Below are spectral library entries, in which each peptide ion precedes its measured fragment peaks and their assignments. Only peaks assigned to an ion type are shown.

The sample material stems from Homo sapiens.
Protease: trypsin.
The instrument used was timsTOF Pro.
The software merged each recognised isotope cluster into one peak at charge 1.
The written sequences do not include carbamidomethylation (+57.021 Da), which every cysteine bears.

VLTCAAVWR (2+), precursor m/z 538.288
381.688 <0.059>[y(6)²⁺]  432.207 <0.113>[y(7)²⁺]  446.203 <0.043>[internal LTCA]  460.261 <0.130>[y(3)]  479.753 <0.073>[y(8)-H2O²⁺]
529.783 <0.089>[parent-NH3²⁺]  531.300 <0.308>[y(4)]  602.340 <0.261>[y(5)]  762.376 <0.427>[y(6)]  845.419 <0.078>[y(7)-H2O]
846.395 <0.126>[y(7)-NH3]  863.415 <1.000>[y(7)]  976.510 <0.070>[y(8)]
Match probability: 0.99